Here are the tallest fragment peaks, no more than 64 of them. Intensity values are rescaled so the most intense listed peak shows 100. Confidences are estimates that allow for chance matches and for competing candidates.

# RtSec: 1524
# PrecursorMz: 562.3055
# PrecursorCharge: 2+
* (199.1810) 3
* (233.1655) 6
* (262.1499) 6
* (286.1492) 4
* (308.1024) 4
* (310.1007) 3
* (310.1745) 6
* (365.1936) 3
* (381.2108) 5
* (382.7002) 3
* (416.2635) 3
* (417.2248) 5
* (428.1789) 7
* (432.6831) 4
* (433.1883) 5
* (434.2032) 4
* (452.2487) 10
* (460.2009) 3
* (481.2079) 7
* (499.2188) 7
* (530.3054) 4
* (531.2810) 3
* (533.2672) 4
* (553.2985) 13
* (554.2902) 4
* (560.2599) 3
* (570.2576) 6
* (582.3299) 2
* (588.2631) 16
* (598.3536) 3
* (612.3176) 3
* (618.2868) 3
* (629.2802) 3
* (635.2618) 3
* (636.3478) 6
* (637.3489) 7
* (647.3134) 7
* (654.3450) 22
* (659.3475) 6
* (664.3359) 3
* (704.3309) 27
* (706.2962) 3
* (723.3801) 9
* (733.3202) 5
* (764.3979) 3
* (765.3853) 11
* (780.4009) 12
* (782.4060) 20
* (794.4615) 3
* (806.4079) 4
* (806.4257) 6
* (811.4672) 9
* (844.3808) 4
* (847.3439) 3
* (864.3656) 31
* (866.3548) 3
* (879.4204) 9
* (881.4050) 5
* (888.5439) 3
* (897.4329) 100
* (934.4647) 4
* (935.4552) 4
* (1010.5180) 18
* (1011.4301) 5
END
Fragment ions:
y2: 310.17
y3: 381.21
y4: 452.25
y5: 553.30
y6: 654.35
y7: 782.41
y8: 897.43
y9: 1010.52
y7-H2O: 764.40
y7-NH3: 765.39
y7-H2O++: 382.70
y8-H2O: 879.42
b5-NH3: 554.29
a2: 199.18
Best match: LIDQTTAAYK
Certainty: 99%
PTMs: none; Precursor error: +3.9 ppm; Share of listed intensity explained: 44%; Bond coverage: 8 of 9; Measured neutral mass: 1122.596 Da; Residues the ladder does not order: Y9-K10
Likely interfering peptide: LFC[+57.0215]GNVGDSR (2+, m/z 562.76): y2 262.15, y5 533.27, y6 647.31, y7 704.33, y8 864.37, y9 1011.43

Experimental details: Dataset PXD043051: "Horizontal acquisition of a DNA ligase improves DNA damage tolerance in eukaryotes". The specimen is from Adineta vaga. The sample: material: whole animal soluble protein extract. Peptides were produced with trypsin as the protease. What were the spectra measured on? timsTOF Pro.